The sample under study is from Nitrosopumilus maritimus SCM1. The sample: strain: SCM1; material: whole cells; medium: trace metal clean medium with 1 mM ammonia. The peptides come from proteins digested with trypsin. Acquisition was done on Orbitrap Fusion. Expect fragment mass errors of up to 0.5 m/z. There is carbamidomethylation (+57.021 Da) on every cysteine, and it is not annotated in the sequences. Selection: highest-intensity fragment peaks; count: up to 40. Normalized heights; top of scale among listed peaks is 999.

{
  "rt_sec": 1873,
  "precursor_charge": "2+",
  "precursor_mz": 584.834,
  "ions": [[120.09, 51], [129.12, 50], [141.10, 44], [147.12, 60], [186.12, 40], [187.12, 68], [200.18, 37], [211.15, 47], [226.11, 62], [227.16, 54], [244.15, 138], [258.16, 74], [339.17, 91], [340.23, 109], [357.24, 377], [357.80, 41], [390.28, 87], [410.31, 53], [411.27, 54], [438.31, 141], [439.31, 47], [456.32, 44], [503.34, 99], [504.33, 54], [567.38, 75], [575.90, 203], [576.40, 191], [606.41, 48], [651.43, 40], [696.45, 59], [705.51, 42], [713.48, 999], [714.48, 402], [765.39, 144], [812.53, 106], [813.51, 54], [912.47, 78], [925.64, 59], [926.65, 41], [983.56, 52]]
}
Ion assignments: y1 +K at 147.12, y3 +NE at 390.28, y4 +L at 503.34, y6 +PL at 713.48, y7 +V at 812.53, y8 +L at 925.64, b2 +QD at 244.15, b3 +L at 357.24, b4 +V at 456.32, y1-H2O at 129.12, y2-H2O at 258.16, y6-NH3 at 696.45, b2-H2O at 226.11, b3-H2O at 339.17, b3-NH3 at 340.23, b4-H2O at 438.31, precursor-H2O 2+ at 575.90, y6 13C at 714.48, y7 13C at 813.51, y8 13C at 926.65
Peptide: QDLVPLLNEK
Confidence: firm
Molecular formula: C52H89N13O17
Monoisotopic mass: 1167.6499 Da
Bond coverage: 6 of 9
From protein: Uncharacterized protein (Nmar_1059, A9A4H7)
Taxon: Nitrosopumilus maritimus
Observed mass: 1167.653 Da
Order taken from the database: Q1-D2, P5-L6, N8-E9